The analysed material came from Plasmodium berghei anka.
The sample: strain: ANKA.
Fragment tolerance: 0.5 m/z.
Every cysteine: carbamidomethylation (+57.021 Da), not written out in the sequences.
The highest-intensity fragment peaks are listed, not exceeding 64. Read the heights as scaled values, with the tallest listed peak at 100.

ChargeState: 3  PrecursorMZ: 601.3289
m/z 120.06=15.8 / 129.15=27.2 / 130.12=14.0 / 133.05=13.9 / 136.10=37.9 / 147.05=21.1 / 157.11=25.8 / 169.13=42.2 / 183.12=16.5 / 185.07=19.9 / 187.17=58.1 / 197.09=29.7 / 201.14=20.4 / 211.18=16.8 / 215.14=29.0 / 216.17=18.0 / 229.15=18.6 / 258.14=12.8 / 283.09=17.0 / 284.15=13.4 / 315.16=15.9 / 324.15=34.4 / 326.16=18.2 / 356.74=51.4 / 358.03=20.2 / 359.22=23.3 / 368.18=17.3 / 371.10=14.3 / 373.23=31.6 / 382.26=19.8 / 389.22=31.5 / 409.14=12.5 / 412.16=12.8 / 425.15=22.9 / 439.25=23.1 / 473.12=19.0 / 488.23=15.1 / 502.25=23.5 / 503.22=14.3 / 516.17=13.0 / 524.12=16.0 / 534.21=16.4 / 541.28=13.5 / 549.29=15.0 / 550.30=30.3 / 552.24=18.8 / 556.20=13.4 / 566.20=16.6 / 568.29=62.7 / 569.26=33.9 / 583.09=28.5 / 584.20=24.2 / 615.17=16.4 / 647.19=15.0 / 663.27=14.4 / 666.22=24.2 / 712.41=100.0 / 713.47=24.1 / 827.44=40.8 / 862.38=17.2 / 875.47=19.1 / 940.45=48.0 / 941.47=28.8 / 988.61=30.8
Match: SKS[+79.9663]PSVPVIDPLILEK - 85%; else SKSPS[+79.9663]VPVIDPLILEK - 10%
The doubt is over which residue is modified.
Mods: phosphorylation on S3
Molecular formula: C79H137N18O27P
Monoisotopic mass: 1800.9638 Da
Mass error: +0.6 ppm
Precursor neutral mass: 1800.965 Da
Residues the ladder does not order: S1-V6, P7-V8, P11-L12, L14-E15
Interpreted peaks, assuming the first: 712.41 is y6+ | 356.74 is y6++ | 940.45 is y8+ | 827.44 is y7+ | 389.22 is y3+ | 941.47 is y8+ iso1 | 666.22 is b6+ | 713.47 is y6+ iso1 | 502.25 is y4+ | 439.25 is b9-H3PO4++ | 147.05 is y1+ | 862.38 is b8+ | 488.23 is b9++ | 258.14 is y2-H2O+